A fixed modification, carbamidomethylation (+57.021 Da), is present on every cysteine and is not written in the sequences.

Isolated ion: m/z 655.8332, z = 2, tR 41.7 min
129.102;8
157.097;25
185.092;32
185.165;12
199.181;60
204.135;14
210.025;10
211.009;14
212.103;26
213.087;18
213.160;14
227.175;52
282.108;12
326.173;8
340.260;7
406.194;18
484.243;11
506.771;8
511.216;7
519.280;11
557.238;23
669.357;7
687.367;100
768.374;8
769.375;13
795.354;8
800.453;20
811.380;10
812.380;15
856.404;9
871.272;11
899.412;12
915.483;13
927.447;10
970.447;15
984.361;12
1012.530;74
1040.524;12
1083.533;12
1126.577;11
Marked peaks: 204.135: y2, 406.194: y4, 519.280: y5, 687.367: y7, 800.453: y8, 915.483: y9, 1012.530: y10, 506.771: y10^2+, 1126.577: y11, 185.092: b2, 511.216: b5, 129.102: y1-H2O, 669.357: y7-H2O, 282.108: b3-NH3, 157.097: a2, 212.103: PN internal, 213.087: PD internal, 326.173: PDI internal, 484.243: PALSD internal
Putative peptide: SPNPDIPALSDGK 99%
Modified residues: none; Chemical formula: C56H91N15O21; Calculated mass: 1309.6514 Da; Backbone bonds with an ion: 8 of 12; Order not fixed by the main ion series: S1-P2, P7-A8, S10-D11, G12-K13

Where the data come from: Proteins were digested with trypsin. The measurements used Q Exactive as the mass spectrometer and HCD for fragmentation.